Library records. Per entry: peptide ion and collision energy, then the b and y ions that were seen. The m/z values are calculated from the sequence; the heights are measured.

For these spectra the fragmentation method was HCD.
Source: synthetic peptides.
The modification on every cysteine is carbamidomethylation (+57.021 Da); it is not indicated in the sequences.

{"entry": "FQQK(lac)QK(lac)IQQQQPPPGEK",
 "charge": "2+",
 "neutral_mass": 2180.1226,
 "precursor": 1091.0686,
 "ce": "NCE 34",
 "mz": [276.134, 333.177, 430.230, 527.282, 624.335, 625.330],
 "rel": [15, 8, 17, 50, 100, 63],
 "ann": ["b2", "y3", "y4", "y5", "y6", "y11 2+"]}

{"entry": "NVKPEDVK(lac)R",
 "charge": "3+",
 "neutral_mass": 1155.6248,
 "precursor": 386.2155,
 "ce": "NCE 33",
 "mz": [175.119, 188.121, 214.119, 237.655, 342.172, 375.235, 408.217, 439.266, 472.264, 474.303, 568.309, 589.330, 683.336, 718.373, 815.426],
 "rel": [31, 2, 2, 7, 1, 100, 30, 1, 11, 40, 1, 41, 2, 32, 63],
 "ann": ["y1", "y2 2+", "b2", "y3 2+", "b6 2+", "y2", "y6 2+", "b4", "y7 2+", "y3", "b5", "y4", "b6", "y5", "y6"]}

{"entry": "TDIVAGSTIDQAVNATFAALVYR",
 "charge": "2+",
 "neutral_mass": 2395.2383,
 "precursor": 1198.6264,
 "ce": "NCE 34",
 "mz": [175.119, 217.082, 330.166, 338.182, 429.234, 437.251, 500.271, 550.335, 621.372, 692.409, 839.477, 940.525, 1011.562, 1125.605, 1224.674, 1295.711, 1423.769, 1538.796, 1651.880, 1752.928, 1896.981, 1968.019],
 "rel": [64, 46, 100, 33, 27, 32, 13, 18, 14, 19, 20, 38, 41, 85, 62, 66, 50, 79, 25, 21, 23, 17],
 "ann": ["y1", "b2", "b3", "y2", "b4", "y3", "b5", "y4", "y5", "y6", "y7", "y8", "y9", "y10", "y11", "y12", "y13", "y14", "y15", "y16", "y18", "y19"]}